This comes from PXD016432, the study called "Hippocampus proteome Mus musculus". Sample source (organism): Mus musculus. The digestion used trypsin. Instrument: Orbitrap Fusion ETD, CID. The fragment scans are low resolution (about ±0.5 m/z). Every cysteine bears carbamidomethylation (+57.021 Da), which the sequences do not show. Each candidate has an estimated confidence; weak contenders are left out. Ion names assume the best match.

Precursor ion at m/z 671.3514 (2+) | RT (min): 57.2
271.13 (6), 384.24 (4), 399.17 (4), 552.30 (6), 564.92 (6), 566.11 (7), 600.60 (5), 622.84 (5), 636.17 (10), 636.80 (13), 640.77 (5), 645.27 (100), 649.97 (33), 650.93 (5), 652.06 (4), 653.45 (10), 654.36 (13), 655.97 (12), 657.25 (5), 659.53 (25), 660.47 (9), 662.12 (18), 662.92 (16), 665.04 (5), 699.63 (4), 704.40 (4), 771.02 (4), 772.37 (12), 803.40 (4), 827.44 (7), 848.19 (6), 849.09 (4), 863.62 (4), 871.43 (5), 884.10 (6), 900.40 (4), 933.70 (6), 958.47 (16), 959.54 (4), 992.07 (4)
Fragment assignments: 271.13 is b3 | 384.24 is b4 | 399.17 is y3 | 552.30 is b6-H2O | 564.92 is y10++ | 659.53 is y5 | 660.47 is y5 M+1 | 662.12 is prec-H2O++ | 772.37 is y6 | 871.43 is y7 | 958.47 is y8 | 959.54 is y8 M+1
Match: [+43.0058]-GLGISVLEMSHR
Confidence: good
Lower-ranked matches: -
Modified residues: carbamylation on the N-terminus
Chemical formula: C56H96N18O18S
Calculated monoisotopic mass: 1340.6871 Da
Explained intensity: 27%
Source protein: Phosphoserine aminotransferase (Psat1, Q99K85)
Residues the ladder does not order: G1-L2, E8-M9, S10-R12